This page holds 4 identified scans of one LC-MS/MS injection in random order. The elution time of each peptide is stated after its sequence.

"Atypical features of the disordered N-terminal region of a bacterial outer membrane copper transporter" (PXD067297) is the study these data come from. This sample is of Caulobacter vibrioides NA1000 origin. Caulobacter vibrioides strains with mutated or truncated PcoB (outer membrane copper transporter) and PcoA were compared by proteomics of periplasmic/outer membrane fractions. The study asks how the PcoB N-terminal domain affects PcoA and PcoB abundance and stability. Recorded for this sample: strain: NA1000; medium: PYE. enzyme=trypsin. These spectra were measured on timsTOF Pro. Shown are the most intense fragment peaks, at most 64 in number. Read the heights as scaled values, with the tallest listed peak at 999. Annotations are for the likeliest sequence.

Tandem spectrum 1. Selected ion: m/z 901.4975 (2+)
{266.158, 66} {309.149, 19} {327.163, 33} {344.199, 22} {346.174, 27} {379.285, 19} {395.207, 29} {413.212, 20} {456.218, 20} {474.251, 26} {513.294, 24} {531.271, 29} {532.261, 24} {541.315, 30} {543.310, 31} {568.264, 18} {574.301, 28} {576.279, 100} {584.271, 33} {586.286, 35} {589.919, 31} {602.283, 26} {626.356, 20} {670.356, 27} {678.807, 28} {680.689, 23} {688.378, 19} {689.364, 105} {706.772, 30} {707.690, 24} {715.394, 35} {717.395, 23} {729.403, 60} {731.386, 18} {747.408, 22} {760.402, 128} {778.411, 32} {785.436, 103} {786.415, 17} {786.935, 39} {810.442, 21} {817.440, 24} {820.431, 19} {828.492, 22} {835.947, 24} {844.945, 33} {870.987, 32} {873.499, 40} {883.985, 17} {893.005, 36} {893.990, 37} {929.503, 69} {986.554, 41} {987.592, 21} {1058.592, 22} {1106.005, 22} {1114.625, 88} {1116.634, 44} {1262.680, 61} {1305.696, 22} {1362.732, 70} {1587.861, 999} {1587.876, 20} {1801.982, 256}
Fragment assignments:
mz,ion
395.21,y3-H2O
413.21,y3
576.28,y4
670.36,b6-H2O
688.38,b6
689.36,y5
760.40,y6
785.44,y14-H2O++
835.95,y15-H2O++
844.95,y15++
873.50,y7
929.50,b9
986.55,y8
1114.63,y10
1362.73,y12
1587.86,y14
1801.98,prec
Candidates:
#1 LTPQTFGALIALYEHK, probability 99%
RT: 52.1 min

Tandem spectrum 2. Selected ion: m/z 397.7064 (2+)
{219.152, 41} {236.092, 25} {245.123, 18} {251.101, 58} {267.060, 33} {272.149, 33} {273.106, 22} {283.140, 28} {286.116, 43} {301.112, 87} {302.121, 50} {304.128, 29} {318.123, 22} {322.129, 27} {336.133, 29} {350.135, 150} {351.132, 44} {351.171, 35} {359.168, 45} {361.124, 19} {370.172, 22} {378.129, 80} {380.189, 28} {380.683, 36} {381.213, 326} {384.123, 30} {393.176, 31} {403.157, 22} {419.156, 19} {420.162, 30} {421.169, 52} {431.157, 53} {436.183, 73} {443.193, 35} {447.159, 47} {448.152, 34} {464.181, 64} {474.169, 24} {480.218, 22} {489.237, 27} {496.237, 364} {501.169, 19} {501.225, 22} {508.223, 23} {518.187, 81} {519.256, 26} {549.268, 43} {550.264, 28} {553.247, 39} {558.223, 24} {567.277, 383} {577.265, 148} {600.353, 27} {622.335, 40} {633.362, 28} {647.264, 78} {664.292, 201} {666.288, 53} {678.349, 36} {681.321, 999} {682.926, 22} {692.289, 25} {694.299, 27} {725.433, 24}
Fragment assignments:
mz,ion
301.11,internal NAD
350.14,internal ADY
381.21,y3
421.17,internal ADYA
464.18,internal NADY
496.24,y4
549.27,y5-H2O
567.28,y5
577.27,b5
664.29,y6-NH3
681.32,y6
Candidates:
#1 INADYAK, probability 99%
RT: 12.5 min

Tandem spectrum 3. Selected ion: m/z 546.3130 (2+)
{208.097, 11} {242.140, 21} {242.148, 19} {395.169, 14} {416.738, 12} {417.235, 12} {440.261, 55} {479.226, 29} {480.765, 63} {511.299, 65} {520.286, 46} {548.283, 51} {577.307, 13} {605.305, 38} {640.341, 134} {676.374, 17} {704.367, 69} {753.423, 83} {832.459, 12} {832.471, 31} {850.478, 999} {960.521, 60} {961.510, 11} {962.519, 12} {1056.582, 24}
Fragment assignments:
mz,ion
242.15,b2
395.17,internal EAHG
416.74,y8-H2O++
440.26,y4
480.77,y9-H2O++
511.30,y5
548.28,internal PLEAH
605.31,internal PLEAHG
640.34,y6
753.42,y7
832.47,y8-H2O
850.48,y8
960.52,y9-H2O
961.51,y9-NH3
962.52,y9-NH3 M+1
Candidates:
#1 LQPLEAHGVK, probability 99%
RT: 18.5 min

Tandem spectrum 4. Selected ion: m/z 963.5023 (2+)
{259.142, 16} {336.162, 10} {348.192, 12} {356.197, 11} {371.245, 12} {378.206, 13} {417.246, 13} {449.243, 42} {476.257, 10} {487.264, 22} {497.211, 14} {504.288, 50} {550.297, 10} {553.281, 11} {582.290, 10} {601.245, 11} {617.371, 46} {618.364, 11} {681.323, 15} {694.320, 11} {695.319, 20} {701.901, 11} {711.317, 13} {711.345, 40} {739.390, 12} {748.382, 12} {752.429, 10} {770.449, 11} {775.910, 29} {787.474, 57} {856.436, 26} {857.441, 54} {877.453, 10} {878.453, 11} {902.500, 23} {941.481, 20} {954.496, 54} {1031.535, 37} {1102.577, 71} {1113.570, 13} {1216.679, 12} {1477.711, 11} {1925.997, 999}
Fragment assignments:
mz,ion
348.19,internal IYA
378.21,b3
449.24,b4
487.26,y4-NH3
504.29,y4
617.37,y5
711.35,b6
739.39,y13++
770.45,y7-NH3
787.47,y7
856.44,y15++
877.45,b8-H2O
878.45,b8-H2O M+1
902.50,y8
954.50,prec-H2O++
1031.54,y9
1102.58,y10
1926.00,prec
Candidates:
#1 TIYAFDLAEDGLLSNKR, probability 99%
RT: 46.5 min